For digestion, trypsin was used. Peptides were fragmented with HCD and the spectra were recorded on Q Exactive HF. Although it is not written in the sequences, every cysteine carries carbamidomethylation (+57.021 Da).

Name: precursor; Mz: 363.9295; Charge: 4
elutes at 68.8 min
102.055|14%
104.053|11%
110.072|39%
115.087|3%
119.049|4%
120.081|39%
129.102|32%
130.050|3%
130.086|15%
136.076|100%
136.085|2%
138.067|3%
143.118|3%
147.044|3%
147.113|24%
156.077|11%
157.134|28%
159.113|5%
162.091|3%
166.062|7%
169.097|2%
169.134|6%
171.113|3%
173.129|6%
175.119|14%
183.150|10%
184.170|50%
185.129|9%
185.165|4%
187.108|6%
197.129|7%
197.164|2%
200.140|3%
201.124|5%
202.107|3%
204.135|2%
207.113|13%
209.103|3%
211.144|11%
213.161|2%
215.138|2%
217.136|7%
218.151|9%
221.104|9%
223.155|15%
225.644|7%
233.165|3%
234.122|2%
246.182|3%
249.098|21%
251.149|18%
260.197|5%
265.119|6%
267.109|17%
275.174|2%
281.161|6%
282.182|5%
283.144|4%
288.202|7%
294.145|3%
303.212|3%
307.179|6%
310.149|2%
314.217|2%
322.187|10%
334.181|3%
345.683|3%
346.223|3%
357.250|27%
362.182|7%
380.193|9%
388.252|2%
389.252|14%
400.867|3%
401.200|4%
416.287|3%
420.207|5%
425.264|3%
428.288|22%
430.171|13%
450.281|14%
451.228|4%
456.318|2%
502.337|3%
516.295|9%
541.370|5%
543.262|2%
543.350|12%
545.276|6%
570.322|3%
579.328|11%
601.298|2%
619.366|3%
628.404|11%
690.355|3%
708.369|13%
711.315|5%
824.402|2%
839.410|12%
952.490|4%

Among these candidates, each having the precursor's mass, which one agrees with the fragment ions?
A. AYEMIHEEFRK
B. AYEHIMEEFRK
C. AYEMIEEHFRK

Answer: B
Matching the b and y ions to the spectrum gives 7 for A, 10 for B and 5 for C.

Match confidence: 99%
What each peak is: {"immonium E": 102.055, "immonium M": 104.053, "immonium H": 110.072, "immonium F": 120.081, "y1-H2O": 129.102, "y1-NH3": 130.086, "immonium Y": 136.076, "y1": 147.113, "a2": 207.113, "y3^2": 225.644, "y4-H2O^2": 281.161, "y2": 303.212, "y5-H2O^2": 345.683, "internal EHI-H2O": 362.182, "internal EHI": 380.193, "y6^2": 420.207, "internal YEH": 430.171, "y3": 450.281, "y8^2": 545.276, "y4": 579.328, "y9-NH3^2": 601.298, "y5-H2O": 690.355, "y5": 708.369, "y6": 839.410, "y7": 952.490}